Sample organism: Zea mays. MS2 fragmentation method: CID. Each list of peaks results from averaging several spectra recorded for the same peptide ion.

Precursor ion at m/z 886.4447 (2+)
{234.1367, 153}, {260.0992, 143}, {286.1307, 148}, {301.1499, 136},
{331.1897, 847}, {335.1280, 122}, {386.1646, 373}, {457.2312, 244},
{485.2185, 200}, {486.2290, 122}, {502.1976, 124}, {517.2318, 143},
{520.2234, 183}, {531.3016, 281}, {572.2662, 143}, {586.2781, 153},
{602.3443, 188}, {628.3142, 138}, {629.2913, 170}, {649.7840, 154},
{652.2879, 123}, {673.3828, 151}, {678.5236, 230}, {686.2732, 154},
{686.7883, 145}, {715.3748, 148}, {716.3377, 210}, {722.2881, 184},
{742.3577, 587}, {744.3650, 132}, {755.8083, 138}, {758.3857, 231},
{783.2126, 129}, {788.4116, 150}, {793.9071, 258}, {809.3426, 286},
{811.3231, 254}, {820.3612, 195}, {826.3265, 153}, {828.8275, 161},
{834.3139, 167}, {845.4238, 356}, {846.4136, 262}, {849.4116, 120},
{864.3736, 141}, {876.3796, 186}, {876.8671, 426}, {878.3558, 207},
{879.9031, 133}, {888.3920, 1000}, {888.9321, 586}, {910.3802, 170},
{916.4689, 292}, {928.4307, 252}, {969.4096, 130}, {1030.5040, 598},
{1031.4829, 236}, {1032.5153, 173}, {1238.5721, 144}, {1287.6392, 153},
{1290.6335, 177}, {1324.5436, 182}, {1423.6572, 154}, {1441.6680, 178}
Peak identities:
m/z 234.1367: y_2 +SK
m/z 331.1897: y_3 +P
m/z 531.3016: y_5 +SI
m/z 602.3443: y_6 +A
m/z 673.3828: y_7 +A
m/z 788.4116: y_8 +N[+0.9840]
m/z 845.4238: y_9 +G
m/z 916.4689: y_10 +A
m/z 1030.5040: y_11 +N
m/z 1287.6392: y_14 +SGL
m/z 386.1646: b_5
m/z 485.2185: b_6 +V
m/z 572.2662: b_7 +S
m/z 629.2913: b_8 +G
m/z 742.3577: b_9 +L
m/z 1441.6680: b_17
m/z 910.3802: b_11-NH3
m/z 1423.6572: b_17-H2O
m/z 457.2312: a_6
m/z 301.1499: internal GVSG
m/z 486.2290: b_6 M+1
m/z 846.4136: y_9 M+1
Plausible peptides: {"N[+0.9840]AAAGVSGLNAGN[+0.9840]AASIPSK": "confident, 99%"}
Modifications: deamidation on N1 and deamidation on N13
Elemental formula: C73H122N22O29
Share of listed intensity explained: 40%
Protein: Non-specific lipid-transfer protein (P19656)
Order not shown by the fragments: N1-G5, S16-I17, S19-K20